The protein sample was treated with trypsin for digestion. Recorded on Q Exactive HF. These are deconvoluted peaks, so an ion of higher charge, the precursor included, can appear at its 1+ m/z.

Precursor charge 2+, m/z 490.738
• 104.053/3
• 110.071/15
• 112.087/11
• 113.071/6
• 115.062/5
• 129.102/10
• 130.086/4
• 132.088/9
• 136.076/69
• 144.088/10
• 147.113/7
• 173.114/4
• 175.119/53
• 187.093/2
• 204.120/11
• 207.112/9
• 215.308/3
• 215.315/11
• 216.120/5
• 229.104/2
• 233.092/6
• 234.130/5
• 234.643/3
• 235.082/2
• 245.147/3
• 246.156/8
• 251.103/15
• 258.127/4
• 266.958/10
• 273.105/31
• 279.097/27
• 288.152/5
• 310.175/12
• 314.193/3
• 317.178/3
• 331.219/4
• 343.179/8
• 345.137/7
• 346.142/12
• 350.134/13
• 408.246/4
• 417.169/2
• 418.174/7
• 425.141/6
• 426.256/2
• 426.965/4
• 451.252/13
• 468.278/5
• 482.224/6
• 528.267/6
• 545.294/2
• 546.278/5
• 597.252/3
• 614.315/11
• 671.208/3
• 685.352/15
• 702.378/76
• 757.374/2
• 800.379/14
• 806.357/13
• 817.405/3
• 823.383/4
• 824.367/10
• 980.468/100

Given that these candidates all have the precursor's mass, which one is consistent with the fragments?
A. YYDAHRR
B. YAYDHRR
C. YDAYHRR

Choose C, YDAYHRR. Matches (b and y ions) = 5 for A, 5 for B and 8 for C.

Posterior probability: 99%
Fragment matches: 175.12 is y1, 331.22 is y2, 468.28 is y3, 702.38 is y5, 817.41 is y6, 279.10 is b2, 350.13 is b3, 806.36 is b6, 314.19 is y2-NH3, 451.25 is y3-NH3, 614.32 is y4-NH3, 685.35 is y5-NH3, 343.18 is y5-NH3 2+, 800.38 is y6-NH3, 251.10 is a2, 482.22 is prec-NH3 2+, 980.47 is prec, 528.27 is internal AYHR, 110.07 is immonium H, 112.09 is immonium R-NH3, 136.08 is immonium Y